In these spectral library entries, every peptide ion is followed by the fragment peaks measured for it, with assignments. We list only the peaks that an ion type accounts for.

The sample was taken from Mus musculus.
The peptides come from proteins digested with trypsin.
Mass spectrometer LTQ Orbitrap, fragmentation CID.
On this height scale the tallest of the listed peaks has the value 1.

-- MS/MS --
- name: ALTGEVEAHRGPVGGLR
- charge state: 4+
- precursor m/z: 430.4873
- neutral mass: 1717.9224
M/Z	Abund	Annotation
157.133	0.061	a(2)
185.128	0.074	b(2)
316.854	0.017	y(9)^3+
340.533	0.183	y(10)^3+
402.245	0.042	y(4)
406.248	0.016	y(8)^2+
416.569	0.045	y(12)^3+
454.229	0.017	b(5)-H2O
459.583	0.016	y(13)^3+
474.777	0.059	y(9)^2+
478.591	0.164	y(14)^3+
510.296	0.076	y(10)^2+
512.273	1.000	y(15)^3+
553.297	0.035	b(6)-H2O
574.817	0.017	y(11)^2+
682.339	0.067	b(7)-H2O
717.382	0.016	y(14)^2+
Est. probability: 0.99